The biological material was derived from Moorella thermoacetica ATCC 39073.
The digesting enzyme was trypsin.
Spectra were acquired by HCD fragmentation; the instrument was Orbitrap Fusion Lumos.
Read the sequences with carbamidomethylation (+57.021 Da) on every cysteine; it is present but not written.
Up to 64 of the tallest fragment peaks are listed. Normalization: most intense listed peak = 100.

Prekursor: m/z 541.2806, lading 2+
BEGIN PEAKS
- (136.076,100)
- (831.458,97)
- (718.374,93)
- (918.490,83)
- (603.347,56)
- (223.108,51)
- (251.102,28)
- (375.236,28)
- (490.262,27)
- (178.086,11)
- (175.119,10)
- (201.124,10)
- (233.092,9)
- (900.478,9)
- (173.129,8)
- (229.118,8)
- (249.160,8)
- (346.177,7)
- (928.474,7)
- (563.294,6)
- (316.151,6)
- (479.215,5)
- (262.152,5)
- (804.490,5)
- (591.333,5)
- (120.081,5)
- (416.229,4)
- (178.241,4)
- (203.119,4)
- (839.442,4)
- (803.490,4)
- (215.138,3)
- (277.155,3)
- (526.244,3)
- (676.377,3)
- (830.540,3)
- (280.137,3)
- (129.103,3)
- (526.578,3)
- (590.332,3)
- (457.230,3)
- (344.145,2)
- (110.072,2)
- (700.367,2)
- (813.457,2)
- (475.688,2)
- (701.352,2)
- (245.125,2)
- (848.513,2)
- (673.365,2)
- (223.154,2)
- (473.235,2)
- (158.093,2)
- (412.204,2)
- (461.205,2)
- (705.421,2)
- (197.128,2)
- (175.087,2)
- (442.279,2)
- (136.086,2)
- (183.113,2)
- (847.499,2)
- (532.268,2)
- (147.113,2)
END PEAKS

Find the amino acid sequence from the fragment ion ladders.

A neutral mass of 1080.547 Da follows from the precursor at m/z 541.2806 with charge 2+.

Here is the y series, read from the C-terminus and starting from water plus a proton (19.018):
y1 175.119: +156.101 = R
y2 262.152: +87.033 = S
y3 375.236: +113.084 = L/I
y4 490.262: +115.026 = D
y5 603.347: +113.085 = L/I
y6 718.374: +115.027 = D
y7 831.458: +113.084 = L/I
y8 918.490: +87.032 = S
Subtract the last y ion from the whole peptide (MH+): 163.06 = Y

The b ladder begins at 1.007 (a proton) and is read from the N-terminus:
b2 251.102: +250.095 = perhaps S + Y (order unknown)
b4 479.215: +228.113 = perhaps D + L/I, or E + V, or M + P (order unknown)

So the match is YSLDLDLSR, and its mass works out to 1080.545 Da. Telling L from I takes more than these masses.

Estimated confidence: 99%
Fragment ions: immonium Y 136.076, y7 831.458, y6 718.374, y8 918.490, y5 603.347, a2 223.108, b2 251.102, y3 375.236, y4 490.262, y1 175.119, int. SL 201.124, b2-H2O 233.092, y8-H2O 900.478, int. SL-CO 173.129, int. LD 229.118, b3-H2O 346.177, int. SLD 316.151, b4 479.215, y2 262.152, y7++ 416.229, int. LDLD 457.230, int. DLD 344.145, y6-H2O 700.367, y6-NH3 701.352, y2-NH3 245.125, y4-NH3 473.235, y1-NH3 158.093, b4-H2O 461.205, int. SL-H2O 183.113